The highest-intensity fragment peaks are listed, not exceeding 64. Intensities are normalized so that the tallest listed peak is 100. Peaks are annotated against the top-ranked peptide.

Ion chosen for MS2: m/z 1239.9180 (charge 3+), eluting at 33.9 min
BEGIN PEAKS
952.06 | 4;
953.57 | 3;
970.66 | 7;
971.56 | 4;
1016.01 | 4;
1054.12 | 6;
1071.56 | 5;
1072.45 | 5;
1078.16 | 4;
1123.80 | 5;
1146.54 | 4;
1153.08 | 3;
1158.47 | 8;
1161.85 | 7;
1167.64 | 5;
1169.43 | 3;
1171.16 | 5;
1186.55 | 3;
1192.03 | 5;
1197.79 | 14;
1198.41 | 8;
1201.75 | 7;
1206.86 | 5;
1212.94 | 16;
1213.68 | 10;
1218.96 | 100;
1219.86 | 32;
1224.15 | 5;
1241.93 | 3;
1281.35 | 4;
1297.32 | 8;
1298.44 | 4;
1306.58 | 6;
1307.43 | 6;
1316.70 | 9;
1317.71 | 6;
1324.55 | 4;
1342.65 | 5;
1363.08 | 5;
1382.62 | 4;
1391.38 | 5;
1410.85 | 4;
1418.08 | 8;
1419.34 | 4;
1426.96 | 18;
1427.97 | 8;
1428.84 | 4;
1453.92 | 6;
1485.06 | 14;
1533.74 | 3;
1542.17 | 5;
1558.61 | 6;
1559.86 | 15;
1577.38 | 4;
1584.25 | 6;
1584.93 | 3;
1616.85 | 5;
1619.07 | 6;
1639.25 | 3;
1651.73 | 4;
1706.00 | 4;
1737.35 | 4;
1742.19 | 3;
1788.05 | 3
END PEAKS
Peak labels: 970.66 [y9]; 971.56 [y9 M+1]; 1201.75 [b22(2+)]; 1297.32 [y24-H2O(2+)]; 1316.70 [y13]; 1317.71 [y13 M+1]; 1391.38 [y26(2+)]; 1426.96 [y27(2+)]; 1453.92 [y14]; 1559.86 [b15-NH3]
Assignment: AM[Oxidation]QAAM[Oxidation]DDAGIEPKDVQYLNAHGTSTPVGDLNEVK
Probability: 0.90
Other candidates: n/a
Molecular formula: C156H249N43O58S2
Theoretical neutral mass: 3716.7298 Da
Precursor mass error: +0.6 ppm
Explained intensity: 17%
Neutral mass: 3716.732 Da
Order taken from the database: A1-D8, G10-A21, G23-T26, P27-K35

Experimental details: The sample was taken from Staphylococcus aureus. Conditions of this sample: genotype: srtA deletion; treatment: albumin bait; extract: albumin pull-down. Digest: trypsin. How were the spectra acquired? On LTQ Orbitrap Elite, using CID. Expect fragment mass errors of up to 0.5 m/z.